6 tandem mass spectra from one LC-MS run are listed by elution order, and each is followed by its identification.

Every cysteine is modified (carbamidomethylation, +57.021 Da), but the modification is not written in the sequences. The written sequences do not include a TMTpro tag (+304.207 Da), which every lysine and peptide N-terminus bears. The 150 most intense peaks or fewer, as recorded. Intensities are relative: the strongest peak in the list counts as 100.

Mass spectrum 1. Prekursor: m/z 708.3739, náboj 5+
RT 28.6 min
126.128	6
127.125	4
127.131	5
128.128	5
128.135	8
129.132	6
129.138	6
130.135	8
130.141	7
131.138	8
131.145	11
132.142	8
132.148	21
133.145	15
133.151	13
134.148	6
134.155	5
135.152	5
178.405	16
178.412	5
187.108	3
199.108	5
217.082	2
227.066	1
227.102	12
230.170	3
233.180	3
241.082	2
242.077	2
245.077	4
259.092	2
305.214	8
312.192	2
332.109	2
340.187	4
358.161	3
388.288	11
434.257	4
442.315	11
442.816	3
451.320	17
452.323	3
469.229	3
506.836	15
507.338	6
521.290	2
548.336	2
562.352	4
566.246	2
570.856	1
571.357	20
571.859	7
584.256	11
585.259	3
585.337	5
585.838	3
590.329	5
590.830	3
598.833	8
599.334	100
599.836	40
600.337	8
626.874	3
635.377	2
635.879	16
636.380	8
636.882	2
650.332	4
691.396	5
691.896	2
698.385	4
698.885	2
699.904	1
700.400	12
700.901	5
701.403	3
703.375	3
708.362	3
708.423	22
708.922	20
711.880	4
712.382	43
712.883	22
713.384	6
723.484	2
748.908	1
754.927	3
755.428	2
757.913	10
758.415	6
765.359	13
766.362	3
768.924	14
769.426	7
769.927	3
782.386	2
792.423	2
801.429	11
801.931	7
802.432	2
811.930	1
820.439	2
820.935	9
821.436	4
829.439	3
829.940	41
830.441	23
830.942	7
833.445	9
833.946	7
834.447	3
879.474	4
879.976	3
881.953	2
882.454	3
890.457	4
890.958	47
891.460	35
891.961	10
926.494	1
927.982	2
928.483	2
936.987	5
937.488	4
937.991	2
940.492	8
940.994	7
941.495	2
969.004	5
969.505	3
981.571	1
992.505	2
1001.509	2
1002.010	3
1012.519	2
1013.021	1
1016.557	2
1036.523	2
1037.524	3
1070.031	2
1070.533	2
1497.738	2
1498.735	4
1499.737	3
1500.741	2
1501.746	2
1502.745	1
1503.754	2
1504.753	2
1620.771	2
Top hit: ESEDKPEIEDVGSDEEEEKK
How sure: secure
Alternative assignments: none close
Mass error: -0.9 ppm
Protein match: Heat shock protein HSP 90-alpha (HSP90AA1, P07900)
Organism: Homo sapiens
Order not fixed by the main ion series: P6-E7
Fragment ions:
- 599.334: b5 2+
- 890.958: b10 2+
- 712.382: b7 2+
- 829.940: y9 2+
- 599.836: b5 2+ isotope
- 891.460: b10 2+ isotope
- 830.441: y9 2+ isotope
- 712.883: b7 2+ isotope
- 132.148: reporter
- 571.357: y4 2+
- 451.320: y1
- 635.879: y5 2+
- 133.145: reporter
- 506.836: y3 2+
- 768.924: b8 2+
- 765.359: b4
- 133.151: reporter
- 700.400: y6 2+
- 227.102: PE internal
- 801.429: y8 2+
- 442.315: y2 2+
- 584.256: PEIED internal
- 131.145: reporter
- 891.961: b10 2+ 2nd isotope
- 757.913: y7 2+
- 833.445: b9 2+
- 820.935: y9-H2O 2+
- 131.138: reporter
- 305.214: tag ion
- 128.135: reporter
- 132.142: reporter
- 636.380: y5 2+ isotope
- 940.492: b11 2+
- 130.135: reporter
- 600.337: b5 2+ 2nd isotope
- 571.859: y4 2+ isotope
- 769.426: b8 2+ isotope
- 801.931: y8 2+ isotope
- 940.994: b11 2+ isotope
- 130.141: reporter
- 833.946: b9 2+ isotope
- 830.942: y9 2+ 2nd isotope
- 134.148: reporter
- 126.128: reporter
- 129.132: reporter
- 758.415: y7 2+ isotope
- 507.338: y3 2+ isotope
- 129.138: reporter
- 713.384: b7 2+ 2nd isotope
- 700.901: y6 2+ isotope
- 590.329: b5-H2O 2+
- 134.155: reporter
- 135.152: reporter
- 691.396: y6-H2O 2+
- 969.004: b12 2+
- 128.128: reporter
- 199.108: PE-CO internal
- 127.131: reporter
- 936.987: y11 2+
- 340.187: PEI internal
- 879.474: y10 2+
- 434.257: b1
- 821.436: y9-H2O 2+ isotope
- 937.488: y11 2+ isotope
- 562.352: y4-H2O 2+
- 127.125: reporter
- 650.332: b3
- 245.077: ED internal
- 969.505: b12 2+ isotope
- 358.161: IED internal
- 766.362: b4 isotope
- 469.229: PEIE internal
- 626.874: y5-H2O 2+
- 879.976: y10 2+ isotope
- 452.323: y1 isotope
- 442.816: y2 2+ isotope
- 585.259: PEIED internal isotope
- 703.375: b7-H2O 2+
- 1002.010: y12 2+ isotope
- 590.830: b5-H2O 2+ isotope
- 834.447: b9 2+ 2nd isotope
- 882.454: b10-H2O 2+ isotope
- 769.927: b8 2+ 2nd isotope
- 701.403: y6 2+ 2nd isotope
- 881.953: b10-H2O 2+
- 937.991: y11 2+ 2nd isotope
- 802.432: y8 2+ 2nd isotope
- 941.495: b11 2+ 2nd isotope
- 1001.509: y12 2+
- 259.092: EE internal
- 241.082: EE-H2O internal
- 792.423: y8-H2O 2+
- 928.483: y11-H2O 2+ isotope
- 691.896: y6-H2O 2+ isotope
- 332.109: SED internal
- 992.505: y12-H2O 2+
- 521.290: b2
- 927.982: y11-H2O 2+
- 1070.031: b14 2+
- 548.336: DK internal
- 1070.533: b14 2+ isotope
- 636.882: y5 2+ 2nd isotope
- 217.082: SE internal
- 1012.519: b13 2+
- 820.439: EEEK internal
- 1013.021: b13 2+ isotope
- 227.066: ED-H2O internal
- 748.908: y7-H2O 2+

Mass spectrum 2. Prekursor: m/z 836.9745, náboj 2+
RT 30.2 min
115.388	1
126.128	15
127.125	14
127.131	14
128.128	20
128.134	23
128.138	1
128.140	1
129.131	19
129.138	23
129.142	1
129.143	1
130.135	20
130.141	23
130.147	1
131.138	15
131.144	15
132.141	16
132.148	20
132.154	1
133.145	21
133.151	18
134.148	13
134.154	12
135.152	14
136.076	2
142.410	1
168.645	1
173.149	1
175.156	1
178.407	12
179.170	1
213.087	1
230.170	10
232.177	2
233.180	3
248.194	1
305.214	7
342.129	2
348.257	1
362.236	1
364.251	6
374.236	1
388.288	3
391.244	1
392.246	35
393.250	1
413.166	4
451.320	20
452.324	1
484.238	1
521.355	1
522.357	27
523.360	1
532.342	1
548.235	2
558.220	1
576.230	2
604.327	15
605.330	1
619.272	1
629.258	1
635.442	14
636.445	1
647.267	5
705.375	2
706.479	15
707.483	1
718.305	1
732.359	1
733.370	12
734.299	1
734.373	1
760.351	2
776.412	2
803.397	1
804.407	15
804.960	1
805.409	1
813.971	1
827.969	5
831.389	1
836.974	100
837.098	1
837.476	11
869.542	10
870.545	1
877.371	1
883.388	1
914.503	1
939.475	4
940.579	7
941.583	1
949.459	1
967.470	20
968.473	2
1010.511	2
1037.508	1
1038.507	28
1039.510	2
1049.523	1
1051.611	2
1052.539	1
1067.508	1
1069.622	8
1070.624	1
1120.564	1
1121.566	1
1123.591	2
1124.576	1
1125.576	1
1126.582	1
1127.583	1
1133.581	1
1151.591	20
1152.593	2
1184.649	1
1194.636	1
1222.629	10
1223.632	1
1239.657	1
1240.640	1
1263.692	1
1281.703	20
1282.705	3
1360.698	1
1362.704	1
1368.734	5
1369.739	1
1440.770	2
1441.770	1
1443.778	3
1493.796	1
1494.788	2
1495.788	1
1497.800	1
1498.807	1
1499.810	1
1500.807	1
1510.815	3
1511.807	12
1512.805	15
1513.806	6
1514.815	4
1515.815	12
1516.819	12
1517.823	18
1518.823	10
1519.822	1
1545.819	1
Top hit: SPDEAYAIAK
How sure: secure
Alternative assignments: none close
Mass error: +0.9 ppm
Protein match: Succinate--CoA ligase [ADP-forming] subunit beta, mitochondrial (SUCLA2, Q9P2R7)
Organism: Homo sapiens
Order not fixed by the main ion series: none
Fragment ions:
- 836.974: precursor 2+
- 392.246: b1
- 1038.507: b7
- 522.357: y2
- 130.141: reporter
- 129.138: reporter
- 128.134: reporter
- 133.145: reporter
- 132.148: reporter
- 1151.591: b8
- 451.320: y1
- 1281.703: y9
- 128.128: reporter
- 130.135: reporter
- 967.470: b6
- 129.131: reporter
- 133.151: reporter
- 132.141: reporter
- 131.144: reporter
- 126.128: reporter
- 131.138: reporter
- 804.407: b5
- 706.479: y4
- 604.327: b3
- 635.442: y3
- 127.131: reporter
- 135.152: reporter
- 127.125: reporter
- 134.148: reporter
- 733.370: b4
- 134.154: reporter
- 837.476: precursor 2+ isotope
- 869.542: y5
- 1222.629: b9
- 1069.622: y7
- 940.579: y6
- 305.214: tag ion
- 364.251: a1
- 827.969: precursor-H2O 2+
- 647.267: PDEAYA internal
- 939.475: a6
- 413.166: PDEA internal
- 1282.705: y9 isotope
- 342.129: PDE internal
- 1039.510: b7 isotope
- 1010.511: a7
- 1123.591: a8
- 576.230: PDEAY internal
- 705.375: a4
- 1152.593: b8 isotope
- 1051.611: y7-H2O
- 968.473: b6 isotope
- 136.076: Y immonium
- 776.412: a5
- 1184.649: y8
- 523.360: y2 isotope
- 1223.632: b9 isotope
- 870.545: y5 isotope
- 805.409: b5 isotope
- 1070.624: y7 isotope
- 707.483: y4 isotope
- 734.373: b4 isotope
- 393.250: b1 isotope
- 213.087: PD internal
- 941.583: y6 isotope
- 452.324: y1 isotope
- 636.445: y3 isotope
- 1133.581: b8-H2O
- 129.143: reporter
- 129.142: reporter
- 605.330: b3 isotope
- 1263.692: y9-H2O
- 130.147: reporter
- 949.459: b6-H2O
- 128.138: reporter
- 132.154: reporter
- 128.140: reporter
- 1194.636: a9

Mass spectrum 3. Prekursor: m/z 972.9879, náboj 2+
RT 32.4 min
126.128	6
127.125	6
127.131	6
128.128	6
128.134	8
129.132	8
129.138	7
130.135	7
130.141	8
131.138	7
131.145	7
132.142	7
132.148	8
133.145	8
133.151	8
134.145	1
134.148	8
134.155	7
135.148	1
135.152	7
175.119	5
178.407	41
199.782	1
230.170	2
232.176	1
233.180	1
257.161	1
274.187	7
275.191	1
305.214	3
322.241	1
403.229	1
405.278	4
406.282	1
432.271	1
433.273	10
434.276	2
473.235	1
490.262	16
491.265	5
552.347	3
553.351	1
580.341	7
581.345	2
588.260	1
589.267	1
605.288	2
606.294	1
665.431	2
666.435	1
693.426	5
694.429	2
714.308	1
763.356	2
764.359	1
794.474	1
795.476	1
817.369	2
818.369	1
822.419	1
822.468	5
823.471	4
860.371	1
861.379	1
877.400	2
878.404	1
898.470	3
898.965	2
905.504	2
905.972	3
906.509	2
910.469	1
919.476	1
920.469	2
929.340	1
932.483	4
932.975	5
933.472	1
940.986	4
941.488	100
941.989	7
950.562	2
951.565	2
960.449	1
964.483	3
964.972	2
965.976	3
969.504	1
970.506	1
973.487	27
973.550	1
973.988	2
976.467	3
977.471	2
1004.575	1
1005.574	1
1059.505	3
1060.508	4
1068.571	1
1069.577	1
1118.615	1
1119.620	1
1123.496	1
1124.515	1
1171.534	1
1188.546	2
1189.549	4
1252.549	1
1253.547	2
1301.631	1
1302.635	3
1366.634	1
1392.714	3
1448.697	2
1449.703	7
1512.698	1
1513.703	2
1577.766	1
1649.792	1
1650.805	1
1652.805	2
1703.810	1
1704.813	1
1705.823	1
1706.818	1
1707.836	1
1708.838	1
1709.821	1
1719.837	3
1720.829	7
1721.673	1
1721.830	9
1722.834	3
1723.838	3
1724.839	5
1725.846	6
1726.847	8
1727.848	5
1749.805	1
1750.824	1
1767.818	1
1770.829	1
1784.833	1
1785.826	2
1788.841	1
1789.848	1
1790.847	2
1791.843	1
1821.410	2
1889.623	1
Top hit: QFIEM[+15.9949]VNGTDSEVR
How sure: secure
Alternative assignments: none close
Mass error: +1.5 ppm
Protein match: Ran-binding protein 9 (RANBP9, Q96S59)
Organism: Homo sapiens
Order not fixed by the main ion series: G8-T9
Fragment ions:
- 490.262: y4
- 433.273: b1
- 132.148: reporter
- 133.145: reporter
- 134.148: reporter
- 129.132: reporter
- 133.151: reporter
- 130.141: reporter
- 128.134: reporter
- 132.142: reporter
- 131.145: reporter
- 274.187: y2
- 131.138: reporter
- 580.341: b2
- 130.135: reporter
- 129.138: reporter
- 135.152: reporter
- 134.155: reporter
- 127.125: reporter
- 128.128: reporter
- 127.131: reporter
- 126.128: reporter
- 822.468: b4
- 693.426: b3
- 175.119: y1
- 491.265: y4 isotope
- 940.986: precursor-CH4SO 2+
- 823.471: b4 isotope
- 405.278: a1
- 552.347: a2
- 305.214: tag ion
- 976.467: y9
- 1059.505: y10-CH4SO
- 1188.546: y11-CH4SO
- 581.345: b2 isotope
- 694.429: b3 isotope
- 665.431: a3
- 763.356: y7
- 434.276: b1 isotope
- 877.400: y8
- 977.471: y9 isotope
- 905.504: b5-CH4SO
- 1448.697: y13-CH4SO
- 605.288: y5
- 906.509: b5-CH4SO isotope
- 878.404: y8 isotope
- 1301.631: y12-CH4SO
- 666.435: a3 isotope
- 794.474: a4
- 860.371: y8-NH3
- 795.476: a4 isotope
- 970.506: b5 isotope
- 473.235: y4-NH3
- 257.161: y2-NH3
- 275.191: y2 isotope
- 553.351: a2 isotope
- 764.359: y7 isotope
- 1068.571: b6
- 1004.575: b6-CH4SO
- 969.504: b5
- 1252.549: y11
- 403.229: y3
- 1069.577: b6 isotope
- 606.294: y5 isotope
- 1512.698: y13
- 406.282: a1 isotope
- 1123.496: y10
- 861.379: y8-NH3 isotope
- 134.145: reporter
- 588.260: y5-NH3
- 1119.620: b7-CH4SO isotope
- 1118.615: b7-CH4SO
- 135.148: reporter

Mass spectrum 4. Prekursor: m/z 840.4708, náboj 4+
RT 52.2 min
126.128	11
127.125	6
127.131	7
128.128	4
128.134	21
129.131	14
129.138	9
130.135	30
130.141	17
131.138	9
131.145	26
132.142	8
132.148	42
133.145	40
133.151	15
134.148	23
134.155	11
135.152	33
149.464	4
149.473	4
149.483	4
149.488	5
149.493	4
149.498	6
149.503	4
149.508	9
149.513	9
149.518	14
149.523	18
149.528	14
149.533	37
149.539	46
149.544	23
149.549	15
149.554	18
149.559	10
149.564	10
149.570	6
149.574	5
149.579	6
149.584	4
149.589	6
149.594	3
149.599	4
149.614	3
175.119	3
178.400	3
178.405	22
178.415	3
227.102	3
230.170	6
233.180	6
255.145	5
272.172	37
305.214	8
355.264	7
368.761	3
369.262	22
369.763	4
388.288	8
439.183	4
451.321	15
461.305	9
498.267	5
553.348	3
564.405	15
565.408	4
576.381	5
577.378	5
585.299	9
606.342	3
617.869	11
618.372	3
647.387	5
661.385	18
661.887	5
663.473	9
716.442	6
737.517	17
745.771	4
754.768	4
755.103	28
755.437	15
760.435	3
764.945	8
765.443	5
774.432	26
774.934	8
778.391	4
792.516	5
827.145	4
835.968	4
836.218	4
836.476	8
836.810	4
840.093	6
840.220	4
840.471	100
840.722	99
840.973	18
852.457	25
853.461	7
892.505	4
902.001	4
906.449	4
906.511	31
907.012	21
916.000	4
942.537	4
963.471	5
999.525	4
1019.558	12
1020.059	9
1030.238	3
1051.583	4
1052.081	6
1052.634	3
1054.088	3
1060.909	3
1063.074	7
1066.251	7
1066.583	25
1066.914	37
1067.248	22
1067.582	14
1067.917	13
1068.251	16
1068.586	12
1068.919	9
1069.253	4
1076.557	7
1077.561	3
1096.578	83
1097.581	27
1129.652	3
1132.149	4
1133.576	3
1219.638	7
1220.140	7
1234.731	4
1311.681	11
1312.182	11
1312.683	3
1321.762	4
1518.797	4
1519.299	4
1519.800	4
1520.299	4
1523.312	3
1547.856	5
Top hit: KPSPSESPEPWKPFPAVSPEPR
How sure: secure
Alternative assignments: none close
Mass error: -0.1 ppm
Protein match: Chromosome alignment-maintaining phosphoprotein 1 (CHAMP1, Q96JM3)
Organism: Homo sapiens
Order not fixed by the main ion series: P2-S3, P4-S5, P8-E9, P10-W11, P15-A16, P19-E20
Fragment ions:
- 840.471: precursor 4+
- 840.722: precursor 4+ isotope
- 1096.578: y10
- 132.148: reporter
- 133.145: reporter
- 272.172: y2
- 135.152: reporter
- 906.511: y13 2+
- 130.135: reporter
- 755.103: b12 3+
- 1097.581: y10 isotope
- 774.432: b9 2+
- 131.145: reporter
- 852.457: y8
- 134.148: reporter
- 369.262: b1 2+
- 128.134: reporter
- 907.012: y13 2+ isotope
- 661.385: b7 2+
- 840.973: precursor 4+ 2nd isotope
- 130.141: reporter
- 737.517: b1
- 133.151: reporter
- 755.437: b12 3+ isotope
- 129.131: reporter
- 1019.558: y15 2+
- 134.155: reporter
- 1311.681: y21 2+
- 126.128: reporter
- 617.869: b6 2+
- 1312.182: y21 2+ isotope
- 129.138: reporter
- 1020.059: y15 2+ isotope
- 461.305: b3 2+
- 585.299: y5
- 131.138: reporter
- 305.214: tag ion
- 836.476: b14 3+
- 764.945: y11 2+
- 774.934: b9 2+ isotope
- 132.142: reporter
- 127.131: reporter
- 1219.638: y19 2+
- 853.461: y8 isotope
- 1063.074: y16 2+
- 1220.140: y19 2+ isotope
- 127.125: reporter
- 716.442: PWK internal
- 661.887: b7 2+ isotope
- 1547.856: b9
- 255.145: y2-NH3
- 498.267: y4
- 765.443: y11 2+ isotope
- 836.218: precursor-NH3 4+
- 369.763: b1 2+ isotope
- 835.968: precursor-H2O 4+
- 128.128: reporter
- 942.537: PEPWK internal
- 1132.149: b12 2+
- 1234.731: b6
- 1321.762: b7
- 892.505: b16 3+
- 999.525: y9
- 836.810: b14 3+ isotope
- 916.000: b11 2+
- 553.348: b5 2+
- 175.119: y1
- 1312.683: y21 2+ 2nd isotope
- 227.102: PE internal
- 618.372: b6 2+ isotope

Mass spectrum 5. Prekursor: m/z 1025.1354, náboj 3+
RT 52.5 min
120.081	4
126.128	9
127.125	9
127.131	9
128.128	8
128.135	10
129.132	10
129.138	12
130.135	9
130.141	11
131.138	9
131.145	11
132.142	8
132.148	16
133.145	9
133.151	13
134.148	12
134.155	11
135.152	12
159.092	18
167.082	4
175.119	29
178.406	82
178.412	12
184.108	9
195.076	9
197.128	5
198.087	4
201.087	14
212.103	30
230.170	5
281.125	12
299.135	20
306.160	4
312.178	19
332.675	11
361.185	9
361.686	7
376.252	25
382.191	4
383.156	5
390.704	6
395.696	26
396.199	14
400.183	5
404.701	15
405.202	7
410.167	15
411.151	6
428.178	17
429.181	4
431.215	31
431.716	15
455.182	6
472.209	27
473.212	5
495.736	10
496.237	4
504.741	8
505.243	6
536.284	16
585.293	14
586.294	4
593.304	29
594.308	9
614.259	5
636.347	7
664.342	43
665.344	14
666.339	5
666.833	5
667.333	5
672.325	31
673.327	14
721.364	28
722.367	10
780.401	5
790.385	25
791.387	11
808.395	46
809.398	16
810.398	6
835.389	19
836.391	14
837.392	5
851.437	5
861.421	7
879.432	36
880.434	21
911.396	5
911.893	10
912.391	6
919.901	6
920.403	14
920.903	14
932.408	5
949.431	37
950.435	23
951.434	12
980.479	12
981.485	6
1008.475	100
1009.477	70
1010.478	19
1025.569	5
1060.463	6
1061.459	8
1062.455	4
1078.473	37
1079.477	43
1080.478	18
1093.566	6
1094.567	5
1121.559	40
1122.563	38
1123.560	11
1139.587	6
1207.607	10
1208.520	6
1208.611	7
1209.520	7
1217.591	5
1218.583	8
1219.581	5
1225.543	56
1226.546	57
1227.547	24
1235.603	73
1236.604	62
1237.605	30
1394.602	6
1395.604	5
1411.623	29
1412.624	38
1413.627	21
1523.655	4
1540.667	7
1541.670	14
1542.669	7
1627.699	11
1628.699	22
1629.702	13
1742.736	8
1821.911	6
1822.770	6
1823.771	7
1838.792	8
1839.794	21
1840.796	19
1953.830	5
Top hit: ACGAGSAELNPNSEWFENYSLCHR
How sure: secure
Alternative assignments: none close
Mass error: +2.1 ppm
Protein match: Histone-lysine N-methyltransferase 2D (KMT2D, O14686)
Organism: Homo sapiens
Order not fixed by the main ion series: P11-N12
Fragment ions:
- 1008.475: b8
- 1235.603: b10
- 1009.477: b8 isotope
- 1236.604: b10 isotope
- 1226.546: y9 isotope
- 1225.543: y9
- 808.395: b6
- 1079.477: y8 isotope
- 664.342: b4
- 1121.559: b9
- 1412.624: y10 isotope
- 1122.563: b9 isotope
- 1078.473: y8
- 949.431: y7
- 879.432: b7
- 672.325: y5
- 1237.605: b10 2nd isotope
- 212.103: NP internal
- 175.119: y1
- 1411.623: y10
- 593.304: b3
- 721.364: b5
- 472.209: y3
- 376.252: b1
- 790.385: b6-H2O
- 1227.547: y9 2nd isotope
- 950.435: y7 isotope
- 880.434: b7 isotope
- 1413.627: y10 2nd isotope
- 299.135: PNS internal
- 312.178: y2
- 835.389: y6
- 1010.478: b8 2nd isotope
- 159.092: W immonium
- 1080.478: y8 2nd isotope
- 428.178: PNSE internal
- 809.398: b6 isotope
- 132.148: reporter
- 536.284: b2
- 836.391: y6 isotope
- 585.293: y4
- 201.087: AE internal
- 665.344: b4 isotope
- 673.327: y5 isotope
- 133.151: reporter
- 980.479: a8
- 129.138: reporter
- 135.152: reporter
- 134.148: reporter
- 281.125: PNS-H2O internal
- 951.434: y7 2nd isotope
- 1123.560: b9 2nd isotope
- 131.145: reporter
- 134.155: reporter
- 130.141: reporter
- 1627.699: y12
- 791.387: b6-H2O isotope
- 722.367: b5 isotope
- 128.135: reporter
- 1207.607: a10
- 129.132: reporter
- 131.138: reporter
- 127.125: reporter
- 133.145: reporter
- 127.131: reporter
- 130.135: reporter
- 126.128: reporter
- 594.308: b3 isotope
- 184.108: NP-CO internal
- 132.142: reporter
- 1838.792: y14
- 128.128: reporter
- 1218.583: b10-NH3
- 1061.459: y8-H2O isotope
- 1208.611: a10 isotope
- 636.347: a4
- 861.421: b7-H2O
- 1209.520: y9-NH3 isotope
- 1540.667: y11
- 1093.566: a9
- 1060.463: y8-H2O
- 1208.520: y9-NH3
- 1394.602: y10-NH3
- 919.901: y14 2+
- 981.485: a8 isotope
- 455.182: y3-NH3
- 810.398: b6 2nd isotope
- 1395.604: y10-NH3 isotope
- 473.212: y3 isotope
- 1217.591: b10-H2O
- 851.437: a7
- 780.401: a6
- 932.408: y7-NH3
- 614.259: PNSEW internal
- 1094.567: a9 isotope
- 1219.581: b10-NH3 isotope
- 837.392: y6 2nd isotope
- 429.181: PNSE internal isotope
- 586.294: y4 isotope
- 1062.455: y8-H2O 2nd isotope
- 120.081: F immonium

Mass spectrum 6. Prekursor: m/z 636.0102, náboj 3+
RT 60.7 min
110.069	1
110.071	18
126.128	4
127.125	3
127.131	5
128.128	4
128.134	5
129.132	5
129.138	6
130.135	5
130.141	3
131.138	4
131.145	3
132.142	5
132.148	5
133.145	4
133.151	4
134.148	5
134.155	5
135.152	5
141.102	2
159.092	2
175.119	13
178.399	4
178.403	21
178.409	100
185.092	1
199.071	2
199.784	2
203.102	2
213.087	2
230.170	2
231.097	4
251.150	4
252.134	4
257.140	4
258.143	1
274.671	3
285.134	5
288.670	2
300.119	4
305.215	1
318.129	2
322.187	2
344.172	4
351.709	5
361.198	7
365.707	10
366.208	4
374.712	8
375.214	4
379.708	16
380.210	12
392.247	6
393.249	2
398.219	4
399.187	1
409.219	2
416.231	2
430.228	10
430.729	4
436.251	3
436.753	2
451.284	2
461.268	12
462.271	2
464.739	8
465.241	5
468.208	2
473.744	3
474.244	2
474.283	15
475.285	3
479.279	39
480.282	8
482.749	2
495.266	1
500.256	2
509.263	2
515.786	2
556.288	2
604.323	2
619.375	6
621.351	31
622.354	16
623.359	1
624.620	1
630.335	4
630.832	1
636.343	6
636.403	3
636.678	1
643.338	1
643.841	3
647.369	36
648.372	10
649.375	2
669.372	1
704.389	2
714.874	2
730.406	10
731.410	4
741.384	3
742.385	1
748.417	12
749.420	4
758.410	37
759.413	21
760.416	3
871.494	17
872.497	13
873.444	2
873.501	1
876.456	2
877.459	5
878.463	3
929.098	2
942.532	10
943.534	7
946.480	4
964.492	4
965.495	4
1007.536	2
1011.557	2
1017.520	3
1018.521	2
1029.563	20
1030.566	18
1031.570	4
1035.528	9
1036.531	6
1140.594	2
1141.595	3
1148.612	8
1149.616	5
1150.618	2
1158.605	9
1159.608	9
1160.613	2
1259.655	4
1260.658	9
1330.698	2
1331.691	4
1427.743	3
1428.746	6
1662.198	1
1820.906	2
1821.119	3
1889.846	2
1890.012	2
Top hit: SSPATESALHFLWR
How sure: secure
Alternative assignments: none close
Mass error: +1.0 ppm
Protein match: E3 ubiquitin-protein ligase SHPRH (SHPRH, Q149N8)
Organism: Homo sapiens
Order not fixed by the main ion series: none
Fragment ions:
- 479.279: b2
- 758.410: y5
- 647.369: b4
- 621.351: y4
- 759.413: y5 isotope
- 1029.563: y8
- 110.071: H immonium
- 1030.566: y8 isotope
- 871.494: y6
- 379.708: y5 2+
- 622.354: y4 isotope
- 474.283: y3
- 872.497: y6 isotope
- 175.119: y1
- 461.268: b2-H2O
- 748.417: b5
- 380.210: y5 2+ isotope
- 942.532: y7
- 648.372: b4 isotope
- 730.406: b5-H2O
- 1159.608: y9 isotope
- 1158.605: y9
- 1035.528: b8
- 1148.612: b9
- 480.282: b2 isotope
- 943.534: y7 isotope
- 361.198: y2
- 392.247: b1
- 129.138: reporter
- 1036.531: b8 isotope
- 619.375: a4
- 128.134: reporter
- 134.155: reporter
- 877.459: b6
- 129.132: reporter
- 130.135: reporter
- 285.134: HF internal
- 132.148: reporter
- 134.148: reporter
- 132.142: reporter
- 135.152: reporter
- 1149.616: b9 isotope
- 127.131: reporter
- 965.495: b7 isotope
- 128.128: reporter
- 964.492: b7
- 133.145: reporter
- 131.138: reporter
- 251.150: LH internal
- 344.172: y2-NH3
- 749.420: b5 isotope
- 731.410: b5-H2O isotope
- 257.140: HF-CO internal
- 300.119: TES-H2O internal
- 1031.570: y8 2nd isotope
- 630.335: y10 2+
- 398.219: LHF internal
- 1259.655: y10
- 231.097: TE internal
- 133.151: reporter
- 946.480: b7-H2O
- 126.128: reporter
- 130.141: reporter
- 760.416: y5 2nd isotope
- 127.125: reporter
- 131.145: reporter
- 475.285: y3 isotope
- 1427.743: y12
- 436.251: y6 2+
- 741.384: y5-NH3
- 878.463: b6 isotope
- 1017.520: b8-H2O
- 604.323: y4-NH3
- 451.284: a2
- 159.092: W immonium
- 1160.613: y9 2nd isotope
- 322.187: ALH internal
- 436.753: y6 2+ isotope
- 1330.698: y11
- 1007.536: a8
- 203.102: TE-CO internal
- 462.271: b2-H2O isotope
- 1140.594: y9-H2O
- 213.087: TE-H2O internal
- 318.129: TES internal
- 1011.557: y8-H2O
- 1150.618: b9 2nd isotope
- 649.375: b4 2nd isotope
- 393.249: b1 isotope
- 1018.521: b8-H2O isotope
- 409.219: SALH internal
- 873.501: y6 2nd isotope
- 643.338: b10 2+
- 185.092: SP internal
- 630.832: y10 2+ isotope
- 623.359: y4 2nd isotope
- 399.187: PATE internal
- 258.143: HF-CO internal isotope
- 305.215: tag ion
- 742.385: y5-NH3 isotope

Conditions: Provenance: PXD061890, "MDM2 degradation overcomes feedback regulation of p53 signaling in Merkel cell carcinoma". The sample was taken from Homo sapiens. Proteins were cut into peptides with trypsin. Instrument: Orbitrap Fusion Lumos; fragmentation: HCD.